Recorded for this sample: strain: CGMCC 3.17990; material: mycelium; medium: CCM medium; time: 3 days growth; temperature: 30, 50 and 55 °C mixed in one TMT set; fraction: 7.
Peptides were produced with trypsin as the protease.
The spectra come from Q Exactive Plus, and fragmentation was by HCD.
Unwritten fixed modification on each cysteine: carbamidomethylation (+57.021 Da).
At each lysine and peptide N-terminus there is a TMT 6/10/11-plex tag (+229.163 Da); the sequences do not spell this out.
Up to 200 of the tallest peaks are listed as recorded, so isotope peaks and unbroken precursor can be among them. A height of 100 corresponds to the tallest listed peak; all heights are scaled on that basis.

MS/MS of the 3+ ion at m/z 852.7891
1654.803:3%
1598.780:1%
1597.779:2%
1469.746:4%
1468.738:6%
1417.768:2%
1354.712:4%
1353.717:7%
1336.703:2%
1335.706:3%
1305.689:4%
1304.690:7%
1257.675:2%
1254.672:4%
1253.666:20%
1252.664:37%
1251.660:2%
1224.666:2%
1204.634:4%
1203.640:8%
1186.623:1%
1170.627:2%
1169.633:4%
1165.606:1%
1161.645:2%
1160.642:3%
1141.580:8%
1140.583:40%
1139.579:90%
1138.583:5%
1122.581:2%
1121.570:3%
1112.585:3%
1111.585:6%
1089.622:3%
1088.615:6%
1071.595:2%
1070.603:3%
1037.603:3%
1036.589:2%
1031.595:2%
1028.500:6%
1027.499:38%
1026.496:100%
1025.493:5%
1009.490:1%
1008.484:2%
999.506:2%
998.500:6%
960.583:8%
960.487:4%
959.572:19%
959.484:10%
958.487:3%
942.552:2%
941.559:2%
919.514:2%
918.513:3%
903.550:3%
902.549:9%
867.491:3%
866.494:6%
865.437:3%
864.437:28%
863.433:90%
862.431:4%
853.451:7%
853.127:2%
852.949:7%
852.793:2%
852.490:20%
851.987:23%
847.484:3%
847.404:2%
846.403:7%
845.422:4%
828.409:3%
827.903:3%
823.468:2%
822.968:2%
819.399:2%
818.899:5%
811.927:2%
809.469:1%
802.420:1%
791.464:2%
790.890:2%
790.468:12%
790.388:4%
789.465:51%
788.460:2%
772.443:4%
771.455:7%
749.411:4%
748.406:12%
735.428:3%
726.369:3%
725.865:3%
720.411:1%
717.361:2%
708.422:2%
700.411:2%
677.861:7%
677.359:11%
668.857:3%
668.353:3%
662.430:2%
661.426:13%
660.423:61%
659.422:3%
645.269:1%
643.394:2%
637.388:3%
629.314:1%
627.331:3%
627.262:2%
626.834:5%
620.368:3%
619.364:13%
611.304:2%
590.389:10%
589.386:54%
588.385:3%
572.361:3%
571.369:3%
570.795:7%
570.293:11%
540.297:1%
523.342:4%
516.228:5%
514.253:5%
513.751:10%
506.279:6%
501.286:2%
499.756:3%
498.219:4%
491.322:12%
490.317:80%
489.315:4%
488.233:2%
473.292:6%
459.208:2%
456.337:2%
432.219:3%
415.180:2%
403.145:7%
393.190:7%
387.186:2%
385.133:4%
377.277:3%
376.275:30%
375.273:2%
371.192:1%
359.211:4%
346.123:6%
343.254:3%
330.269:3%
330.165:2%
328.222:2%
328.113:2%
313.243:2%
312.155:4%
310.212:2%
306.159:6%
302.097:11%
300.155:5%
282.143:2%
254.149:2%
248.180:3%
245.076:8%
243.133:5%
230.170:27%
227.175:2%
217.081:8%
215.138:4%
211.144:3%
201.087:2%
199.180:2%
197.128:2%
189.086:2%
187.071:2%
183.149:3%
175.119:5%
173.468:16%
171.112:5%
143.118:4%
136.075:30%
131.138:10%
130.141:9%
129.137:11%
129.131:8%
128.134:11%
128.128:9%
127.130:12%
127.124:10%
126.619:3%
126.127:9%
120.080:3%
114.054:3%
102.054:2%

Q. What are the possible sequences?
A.
1. EFLEN[+0.9840]YLLTDEGLEAVNK, probability 99%

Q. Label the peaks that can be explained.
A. y1 at 376.28 | y2 at 490.32 | y3 at 589.39 | y4 at 660.42 | y5 at 789.47 | y6 at 902.55 | y7 at 959.57 | y8 at 1088.62 | y9 at 1203.64 | y10 at 1304.69 | y11 at 1417.77 | b1 at 359.21 | b2 at 506.28 | b3 at 619.36 | b4 at 748.41 | b5 at 863.43 | b6 at 1026.50 | b7 at 1139.58 | b8 at 1252.66 | b9 at 1353.72 | b10 at 1468.74 | b11 at 1597.78 | b12 at 1654.80 | y2-17 at 473.29 | y3-17 at 572.36 | y4-17 at 643.39 | y5-18 at 771.46 | y5-17 at 772.44 | y7-18 at 941.56 | y7-17 at 942.55 | y8-18 at 1070.60 | y9-17 at 1186.62 | b5-18 at 845.42 | b5-17 at 846.40 | b6-18 at 1008.48 | b7-18 at 1121.57 | b9-18 at 1335.71 | a4 at 720.41 | a6 at 998.50 | a7 at 1111.59 | a8 at 1224.67 | int. GL-28 at 143.12 | int. GL at 171.11 | int. EG at 187.07 | int. TD-28 at 189.09 | int. LT-18 at 197.13 | int. LL-28 at 199.18 | int. EA at 201.09 | int. LT at 215.14 | int. TD at 217.08 | int. LL at 227.18 | int. LE at 243.13 | int. EN[+0.9840] at 245.08 | int. EGL-18 at 282.14 | int. EGL at 300.16 | int. DEG at 302.10 | int. LLT-18 at 310.21 | int. LTD-18 at 312.16 | int. TDE-18 at 328.11 | int. LLT at 328.22 | int. LTD at 330.17 | int. TDE at 346.12 | int. GLEA at 371.19 | int. TDEG at 403.15 | int. DEGL at 415.18 | int. LTDE at 459.21 | E immonium at 102.05 | F immonium at 120.08 | Y immonium at 136.08 | cleaved tag at 230.17 | reporter at 126.13 | reporter at 127.12 | reporter at 127.13 | reporter at 128.13 | reporter at 128.13 | reporter at 129.13 | reporter at 129.14 | reporter at 130.14 | reporter at 131.14 | y1 M+1 at 377.28 | y2 M+1 at 491.32 | y3 M+1 at 590.39 | b3 M+1 at 620.37 | y4 M+1 at 661.43 | y4 M+2 at 662.43 | b4 M+1 at 749.41 | y5 M+1 at 790.47 | y5 M+2 at 791.46 | b5-17 M+1 at 847.40 | b5 M+1 at 864.44 | b5 M+2 at 865.44 | y6 M+1 at 903.55 | y7 M+1 at 960.58 | a6 M+1 at 999.51 | b6-18 M+1 at 1009.49 | b6 M+1 at 1027.50 | b6 M+2 at 1028.50 | y8 M+1 at 1089.62 | a7 M+1 at 1112.59 | b7-18 M+1 at 1122.58 | b7 M+1 at 1140.58 | b7 M+2 at 1141.58 | y9 M+1 at 1204.63 | b8 M+1 at 1253.67 | b8 M+2 at 1254.67 | y10 M+1 at 1305.69 | b9-18 M+1 at 1336.70 | b9 M+1 at 1354.71 | b10 M+1 at 1469.75 | b11 M+1 at 1598.78

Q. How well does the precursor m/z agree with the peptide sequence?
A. The error is +1.7 ppm, given a calculated m/z of 852.7877.